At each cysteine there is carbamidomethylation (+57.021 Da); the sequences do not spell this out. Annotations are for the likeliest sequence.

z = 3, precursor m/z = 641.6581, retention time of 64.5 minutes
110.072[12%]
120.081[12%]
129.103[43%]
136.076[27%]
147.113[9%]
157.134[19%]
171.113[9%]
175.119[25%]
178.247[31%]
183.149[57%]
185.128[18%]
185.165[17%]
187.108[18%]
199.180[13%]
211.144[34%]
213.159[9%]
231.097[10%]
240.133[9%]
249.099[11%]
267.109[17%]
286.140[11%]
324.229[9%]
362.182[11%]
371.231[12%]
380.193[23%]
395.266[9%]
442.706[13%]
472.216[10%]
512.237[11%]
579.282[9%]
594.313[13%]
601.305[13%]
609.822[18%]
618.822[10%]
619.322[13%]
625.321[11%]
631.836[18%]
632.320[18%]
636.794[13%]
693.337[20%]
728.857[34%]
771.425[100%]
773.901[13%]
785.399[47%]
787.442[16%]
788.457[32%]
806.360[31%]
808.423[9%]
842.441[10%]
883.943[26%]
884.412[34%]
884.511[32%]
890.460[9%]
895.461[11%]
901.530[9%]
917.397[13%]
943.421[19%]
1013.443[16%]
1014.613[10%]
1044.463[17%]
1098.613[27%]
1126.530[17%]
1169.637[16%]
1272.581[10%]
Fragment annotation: 110.072 -> imm. H | 129.103 -> a2 | 136.076 -> imm. Y | 175.119 -> y1 | 442.706 -> y8^2 | 601.305 -> y5 | 773.901 -> y14^2 | 883.943 -> y16^2 | 884.412 -> y8 | 1013.443 -> y9 | 1126.530 -> y10
First choice: GVGYLVAHLEPGEEAPER
Reliability: 85%
Close rivals: none
Modified residues: none; Chemical formula: C85H131N23O28; Mass error: -0.5 ppm; Explained intensity: 19%; Cleavages seen: 7 of 17; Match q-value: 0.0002; Precursor neutral mass: 1921.952 Da; Stretches of unproven order: G1-V2, G3-Y4, L5-H8, P11-E13, E14-E17

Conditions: Species: Moorella thermoacetica ATCC 39073. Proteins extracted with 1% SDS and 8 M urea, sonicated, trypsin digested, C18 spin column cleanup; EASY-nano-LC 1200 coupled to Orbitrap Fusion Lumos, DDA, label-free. The sample was digested using trypsin. Fragmentation: HCD; instrument: Orbitrap Fusion Lumos.